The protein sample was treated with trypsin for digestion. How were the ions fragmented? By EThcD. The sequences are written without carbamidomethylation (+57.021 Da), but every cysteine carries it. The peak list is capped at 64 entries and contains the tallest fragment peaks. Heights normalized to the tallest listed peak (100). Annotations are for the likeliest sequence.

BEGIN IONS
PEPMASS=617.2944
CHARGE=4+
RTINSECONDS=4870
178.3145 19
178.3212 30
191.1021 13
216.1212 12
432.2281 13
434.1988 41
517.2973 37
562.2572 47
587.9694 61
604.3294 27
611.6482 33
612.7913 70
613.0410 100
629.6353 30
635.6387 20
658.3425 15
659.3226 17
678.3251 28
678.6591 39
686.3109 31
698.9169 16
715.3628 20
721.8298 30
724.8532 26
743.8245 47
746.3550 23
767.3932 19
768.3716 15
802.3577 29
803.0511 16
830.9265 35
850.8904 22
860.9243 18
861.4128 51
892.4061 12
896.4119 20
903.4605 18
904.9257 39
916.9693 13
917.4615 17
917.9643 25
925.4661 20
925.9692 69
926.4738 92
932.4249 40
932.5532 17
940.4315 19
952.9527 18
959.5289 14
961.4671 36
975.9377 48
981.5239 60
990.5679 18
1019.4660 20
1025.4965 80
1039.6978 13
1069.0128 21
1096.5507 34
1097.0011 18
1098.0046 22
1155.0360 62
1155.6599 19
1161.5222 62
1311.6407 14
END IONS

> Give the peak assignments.
- z2, 216.12
- b7²⁺, 432.23
- y4, 434.20
- c4, 517.30
- y5, 562.26
- c5, 604.33
- p-H2O⁴⁺, 612.79
- p-NH3⁴⁺, 613.04
- b16³⁺, 635.64
- z6, 659.32
- b17³⁺, 678.33
- b17³⁺+i, 678.66
- z12²⁺, 686.31
- c12²⁺, 724.85
- z13²⁺, 743.82
- z7, 746.36
- c6, 767.39
- c13²⁺, 768.37
- y14²⁺, 802.36
- z15²⁺, 850.89
- c14²⁺, 861.41
- b15²⁺, 896.41
- c15²⁺, 904.93
- z8, 932.42
- y16²⁺, 940.43
- b16²⁺, 952.95
- c16²⁺, 961.47
- z17²⁺, 975.94
- c8, 981.52
- z9, 1019.47
- c17²⁺, 1025.50
- c18²⁺, 1069.01
- c9, 1096.55
- z19²⁺, 1097.00
- c20²⁺, 1155.04
- z20²⁺, 1161.52
- c11, 1311.64

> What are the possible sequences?
- KELESYLTDNTHSWSLQSDGR | 99%

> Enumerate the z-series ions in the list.
z2, z6, z7, z8, z9, z12, z13, z15, z17, z19 and z20.

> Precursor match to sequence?
Calc. m/z 617.2938, error +1.1 ppm.

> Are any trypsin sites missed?
1 missed: after K1.